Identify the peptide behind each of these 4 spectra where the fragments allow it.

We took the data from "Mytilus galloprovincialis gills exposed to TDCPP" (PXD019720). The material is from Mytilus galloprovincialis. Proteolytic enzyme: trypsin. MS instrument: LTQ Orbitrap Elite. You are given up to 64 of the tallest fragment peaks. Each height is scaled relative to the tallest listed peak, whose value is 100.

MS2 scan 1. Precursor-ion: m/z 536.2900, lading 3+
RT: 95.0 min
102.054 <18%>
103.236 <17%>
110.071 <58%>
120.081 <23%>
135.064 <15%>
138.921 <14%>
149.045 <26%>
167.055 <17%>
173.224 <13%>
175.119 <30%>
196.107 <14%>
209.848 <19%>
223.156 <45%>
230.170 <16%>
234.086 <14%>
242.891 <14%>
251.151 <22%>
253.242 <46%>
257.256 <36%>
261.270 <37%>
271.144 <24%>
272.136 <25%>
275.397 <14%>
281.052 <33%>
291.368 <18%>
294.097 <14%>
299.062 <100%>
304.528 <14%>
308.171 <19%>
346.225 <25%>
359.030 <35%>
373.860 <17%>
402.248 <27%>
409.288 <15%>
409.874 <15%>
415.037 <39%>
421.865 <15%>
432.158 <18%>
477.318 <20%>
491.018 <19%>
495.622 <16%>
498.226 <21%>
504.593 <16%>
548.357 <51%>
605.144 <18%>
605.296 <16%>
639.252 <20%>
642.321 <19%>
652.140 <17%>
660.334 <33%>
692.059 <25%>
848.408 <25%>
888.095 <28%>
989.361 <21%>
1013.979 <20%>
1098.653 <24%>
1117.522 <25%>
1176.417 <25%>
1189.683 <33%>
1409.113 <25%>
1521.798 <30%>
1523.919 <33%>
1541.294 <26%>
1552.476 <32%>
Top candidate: HILLAVANDEELNR, fair
Assigned peaks: 175.119: y1 | 402.248: y3 | 660.334: y5 | 251.151: b2 | 477.318: b4 | 548.357: b5 | 272.136: y2-NH3 | 642.321: y5-H2O | 346.225: b3-H2O | 223.156: a2 | 102.054: Imm-E | 110.071: Imm-H

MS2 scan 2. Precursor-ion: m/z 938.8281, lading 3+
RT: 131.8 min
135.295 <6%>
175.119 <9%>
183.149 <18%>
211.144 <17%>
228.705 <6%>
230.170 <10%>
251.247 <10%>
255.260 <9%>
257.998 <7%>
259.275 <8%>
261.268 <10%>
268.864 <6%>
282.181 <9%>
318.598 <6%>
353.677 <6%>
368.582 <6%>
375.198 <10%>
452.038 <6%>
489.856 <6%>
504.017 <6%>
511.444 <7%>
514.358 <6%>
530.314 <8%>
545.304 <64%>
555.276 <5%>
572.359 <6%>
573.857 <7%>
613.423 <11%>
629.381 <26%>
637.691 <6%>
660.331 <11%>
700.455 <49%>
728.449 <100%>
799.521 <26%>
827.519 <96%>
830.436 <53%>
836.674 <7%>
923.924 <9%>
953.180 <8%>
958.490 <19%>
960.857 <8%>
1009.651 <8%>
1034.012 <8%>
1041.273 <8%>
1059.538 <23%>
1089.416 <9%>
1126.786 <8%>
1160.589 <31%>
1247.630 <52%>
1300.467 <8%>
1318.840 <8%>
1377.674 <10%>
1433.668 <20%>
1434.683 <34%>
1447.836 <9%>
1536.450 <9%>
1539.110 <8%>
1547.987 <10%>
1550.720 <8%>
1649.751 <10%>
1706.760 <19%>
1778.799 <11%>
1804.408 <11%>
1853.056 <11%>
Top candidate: VDK(tmt)GVVPLAGTDGESTTQGLDGLAER, firm
Calculated monoisotopic mass: 2813.4610 Da
Error: +0.5 ppm
Intensity explained: 65%
Source protein: fructose-bisphosphate aldolase (G5D8W3)
Assigned peaks: 175.119: y1 | 375.198: y3 | 545.304: y5 | 660.331: y6 | 830.436: y8 | 958.490: y9 | 1059.538: y10 | 1160.589: y11 | 1247.630: y12 | 1649.751: y16 | 572.359: b3 | 629.381: b4 | 728.449: b5 | 827.519: b6 | 700.455: a5 | 799.521: a6 | 183.149: PL-CO internal | 211.144: PL internal | 282.181: PLA internal | 514.358: K(tmt)GV internal | 530.314: DK(tmt)G internal | 555.276: PLAGTD internal | 613.423: K(tmt)GVV internal | 230.170: tag ion

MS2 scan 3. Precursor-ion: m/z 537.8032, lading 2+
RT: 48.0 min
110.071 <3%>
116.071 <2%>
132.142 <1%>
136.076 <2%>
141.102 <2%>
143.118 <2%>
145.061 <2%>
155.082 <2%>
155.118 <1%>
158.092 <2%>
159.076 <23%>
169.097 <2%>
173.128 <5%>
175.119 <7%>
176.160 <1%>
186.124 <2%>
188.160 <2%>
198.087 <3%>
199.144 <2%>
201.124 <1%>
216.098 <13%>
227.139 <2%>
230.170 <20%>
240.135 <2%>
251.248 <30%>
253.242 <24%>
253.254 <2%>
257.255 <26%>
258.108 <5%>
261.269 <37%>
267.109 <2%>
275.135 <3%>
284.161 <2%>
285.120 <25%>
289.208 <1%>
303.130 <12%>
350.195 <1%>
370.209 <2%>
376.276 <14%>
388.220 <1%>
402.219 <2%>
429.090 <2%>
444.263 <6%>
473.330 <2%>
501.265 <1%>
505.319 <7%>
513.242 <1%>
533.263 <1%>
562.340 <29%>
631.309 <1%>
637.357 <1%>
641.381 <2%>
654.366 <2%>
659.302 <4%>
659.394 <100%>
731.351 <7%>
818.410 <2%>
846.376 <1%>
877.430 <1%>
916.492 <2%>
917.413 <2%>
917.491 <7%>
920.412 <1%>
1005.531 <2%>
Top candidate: SAGSIPGEK(tmt), firm
Calculated monoisotopic mass: 1073.5920 Da
Error: -0.1 ppm
Intensity explained: 54%
Assigned peaks: 376.276: y1 | 505.319: y2 | 562.340: y3 | 659.394: y4 | 159.076: b2 | 216.098: b3 | 303.130: b4 | 641.381: y4-H2O | 198.087: b3-H2O | 285.120: b4-H2O | 275.135: a4 | 145.061: GS internal | 155.082: PG internal | 173.128: SI-CO internal | 201.124: SI internal | 230.170: tag ion

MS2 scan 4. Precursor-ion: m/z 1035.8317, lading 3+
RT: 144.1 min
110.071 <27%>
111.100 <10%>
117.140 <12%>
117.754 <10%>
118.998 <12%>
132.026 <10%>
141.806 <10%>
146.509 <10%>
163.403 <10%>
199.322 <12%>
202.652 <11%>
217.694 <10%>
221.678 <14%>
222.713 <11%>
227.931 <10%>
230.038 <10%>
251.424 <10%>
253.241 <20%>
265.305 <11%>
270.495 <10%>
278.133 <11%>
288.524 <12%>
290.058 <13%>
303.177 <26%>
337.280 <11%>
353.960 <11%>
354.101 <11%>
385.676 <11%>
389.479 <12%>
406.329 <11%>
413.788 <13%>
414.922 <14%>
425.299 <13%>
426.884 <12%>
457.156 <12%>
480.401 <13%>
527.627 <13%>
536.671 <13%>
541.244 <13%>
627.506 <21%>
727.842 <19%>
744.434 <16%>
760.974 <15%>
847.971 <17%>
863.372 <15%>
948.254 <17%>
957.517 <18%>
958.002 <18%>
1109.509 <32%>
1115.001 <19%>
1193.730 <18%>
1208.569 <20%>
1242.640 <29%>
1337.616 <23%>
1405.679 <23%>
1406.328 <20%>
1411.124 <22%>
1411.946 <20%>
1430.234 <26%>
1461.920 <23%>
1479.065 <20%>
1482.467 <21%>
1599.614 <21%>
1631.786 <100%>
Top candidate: (tmt)-EFAC(cam)N(deam)GTVVEHPEYGEVIQLQGDQR, tentative
Assigned peaks: 303.177: y2 | 957.517: y8 | 1242.640: y11 | 1405.679: y12 | 1631.786: y14 | 1109.509: b8 | 1208.569: b9 | 1337.616: b10 | 110.071: Imm-H